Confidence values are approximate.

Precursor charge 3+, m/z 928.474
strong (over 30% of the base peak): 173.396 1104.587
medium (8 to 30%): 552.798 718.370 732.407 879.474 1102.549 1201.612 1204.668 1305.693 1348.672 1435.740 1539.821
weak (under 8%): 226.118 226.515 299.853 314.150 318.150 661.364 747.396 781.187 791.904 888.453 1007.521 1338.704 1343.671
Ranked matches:
1. IGDALYADSPVVFPSFPQFAPELFR, probability 90%
Mods: none | Molecular formula: C134H191N29O36 | Monoisotopic mass: 2782.4007 Da | Matched intensity: 52% | Cleavages seen: 9 of 24 | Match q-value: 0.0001 | Species: Ferrimicrobium acidiphilum | Observed mass: 2782.400 Da
Annotation:
m/z 661.36: y5
m/z 732.41: y6
m/z 879.47: y7
m/z 1007.52: y8
m/z 1104.59: y9
m/z 552.80: y9 2+
m/z 1338.70: y11
m/z 1435.74: y12
m/z 718.37: y12 2+
m/z 791.90: y13 2+
m/z 1102.55: b11
m/z 1201.61: b12
m/z 1348.67: b13
m/z 226.12: internal-PQ

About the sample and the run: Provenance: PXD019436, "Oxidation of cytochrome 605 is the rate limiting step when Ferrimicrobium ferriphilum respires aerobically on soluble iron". The origin of the sample is Ferrimicrobium acidiphilum DSM 19497. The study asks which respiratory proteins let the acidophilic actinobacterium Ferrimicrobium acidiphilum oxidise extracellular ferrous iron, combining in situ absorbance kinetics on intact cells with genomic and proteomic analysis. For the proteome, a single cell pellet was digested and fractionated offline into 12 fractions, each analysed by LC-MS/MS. Recorded for this sample: run type: fraction series; strain: DSM 19497; material: cells; fraction: basic reverse phase fraction 05. Protein digestion was performed with trypsin. Which instrument and fragmentation? Orbitrap Fusion and HCD.